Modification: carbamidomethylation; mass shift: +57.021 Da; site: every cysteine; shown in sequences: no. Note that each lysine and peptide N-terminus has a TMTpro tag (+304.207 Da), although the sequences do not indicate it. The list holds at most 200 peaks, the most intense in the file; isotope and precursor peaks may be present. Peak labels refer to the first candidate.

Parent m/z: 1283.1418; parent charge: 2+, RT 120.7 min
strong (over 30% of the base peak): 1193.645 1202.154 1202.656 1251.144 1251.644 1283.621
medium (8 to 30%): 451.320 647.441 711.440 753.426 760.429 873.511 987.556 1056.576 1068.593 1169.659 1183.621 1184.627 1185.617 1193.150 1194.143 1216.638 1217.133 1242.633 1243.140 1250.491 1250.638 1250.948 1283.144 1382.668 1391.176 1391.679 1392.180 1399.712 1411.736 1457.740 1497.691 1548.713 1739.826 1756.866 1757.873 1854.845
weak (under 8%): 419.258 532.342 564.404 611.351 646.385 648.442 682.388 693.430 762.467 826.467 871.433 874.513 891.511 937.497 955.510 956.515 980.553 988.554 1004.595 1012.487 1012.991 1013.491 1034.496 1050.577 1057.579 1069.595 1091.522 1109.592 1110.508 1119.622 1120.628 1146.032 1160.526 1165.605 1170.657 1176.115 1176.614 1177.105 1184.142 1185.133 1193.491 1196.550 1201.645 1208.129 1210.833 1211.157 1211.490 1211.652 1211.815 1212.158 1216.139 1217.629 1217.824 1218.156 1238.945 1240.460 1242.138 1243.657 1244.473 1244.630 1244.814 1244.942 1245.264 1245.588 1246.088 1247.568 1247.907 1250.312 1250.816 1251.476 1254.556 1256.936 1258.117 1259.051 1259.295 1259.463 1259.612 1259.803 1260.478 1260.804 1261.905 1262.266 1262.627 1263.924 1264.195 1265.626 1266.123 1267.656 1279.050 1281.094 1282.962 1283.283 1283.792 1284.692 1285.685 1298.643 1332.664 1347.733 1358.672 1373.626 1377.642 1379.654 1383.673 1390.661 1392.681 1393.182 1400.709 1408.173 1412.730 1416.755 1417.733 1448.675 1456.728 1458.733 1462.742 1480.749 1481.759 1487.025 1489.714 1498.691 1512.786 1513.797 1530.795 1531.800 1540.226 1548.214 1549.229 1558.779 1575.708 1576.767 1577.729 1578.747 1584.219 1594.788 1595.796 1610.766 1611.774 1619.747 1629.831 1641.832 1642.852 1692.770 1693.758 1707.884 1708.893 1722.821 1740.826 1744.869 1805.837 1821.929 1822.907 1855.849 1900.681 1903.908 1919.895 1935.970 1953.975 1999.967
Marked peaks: 451.320 = y_1 +K | 564.404 = y_2 +I | 711.440 = y_3 +M(+15.99) | 826.467 = y_4 +D | 955.510 = y_5 +E | 1068.593 = y_6 +L | 1183.621 = y_7 +D | 1298.643 = y_8 +D | 1411.736 = y_9 +L | 1692.770 = y_11 +NS(+79.97) | 1919.895 = y_13 +NL | 419.258 = b_1 +N | 532.342 = b_2 +I | 646.385 = b_3 +N | 760.429 = b_4 +N | 873.511 = b_5 +L | 987.556 = b_6 +N | 1382.668 = b_9 +S(+79.97)LD | 1497.691 = b_10 +D | 1610.766 = b_11 +L | 1739.826 = b_12 +E | 1854.845 = b_13 +D | 647.441 = y_3-CH4SO | 693.430 = y_3-H2O | 762.467 = y_4-CH4SO | 891.511 = y_5-CH4SO | 937.497 = y_5-H2O | 1004.595 = y_6-CH4SO | 1050.577 = y_6-H2O | 1119.622 = y_7-CH4SO | 1165.605 = y_7-H2O | 1347.733 = y_9-CH4SO | 1480.749 = y_10-H3PO4 | 1594.788 = y_11-H3PO4 | 1707.884 = y_12-H3PO4 | 1821.929 = y_13-H3PO4 | 1935.970 = y_14-H3PO4 | 1056.576 = b_7-H3PO4 | 1169.659 = b_8-H3PO4 | 1399.712 = b_10-H3PO4 | 1512.786 = b_11-H3PO4 | 1641.832 = b_12-H3PO4 | 1756.866 = b_13-H3PO4 | 1903.908 = b_14-H3PO4 | 1251.144 = precursor-CH4SO++ | 1283.144 = precursor++ | 648.442 = y_3-CH4SO isotope | 874.513 = b_5 isotope | 956.515 = y_5 isotope | 988.554 = b_6 isotope | 1057.579 = b_7-H3PO4 isotope | 1069.595 = y_6 isotope | 1120.628 = y_7-CH4SO isotope | 1170.657 = b_8-H3PO4 isotope | 1184.627 = y_7 isotope | 1251.644 = precursor-CH4SO++ isotope | 1383.673 = b_9 isotope | 1400.709 = b_10-H3PO4 isotope | 1412.730 = y_9 isotope | 1481.759 = y_10-H3PO4 isotope | 1498.691 = b_10 isotope | 1513.797 = b_11-H3PO4 isotope | 1595.796 = y_11-H3PO4 isotope | 1611.774 = b_11 isotope | 1708.893 = y_12-H3PO4 isotope | 1740.826 = b_12 isotope | 1757.873 = b_13-H3PO4 isotope | 1855.849 = b_13 isotope
Assignment: NINNLNS(+79.97)LDDLEDM(+15.99)IK, probability 0.99
PTMs: phosphorylation on S7 and oxidation on M14
Theoretical neutral mass: 2564.2690 Da
Matched intensity: 39%
Precursor neutral mass: 2564.269 Da
Order not shown by the fragments: none

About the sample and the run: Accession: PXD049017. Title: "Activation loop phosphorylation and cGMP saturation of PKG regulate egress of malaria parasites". The sample was taken from Plasmodium falciparum 3D7. Experimental condition: strain: 3D7; material: schizonts; treatment: compound 2 for 2 h then washout for 15 min; extract: phosphopeptides (SMOAC TiO2 and Fe-NTA), high pH reversed-phase fraction; tmt mix: PKG-GFP control, pkg T695A and pkg T695E lines (rapamycin treated), 3 biological x 2 technical replicates; fraction: 4. Proteolytic enzyme: trypsin. The fragmentation method was CID, and the measurements were made on Orbitrap Eclipse.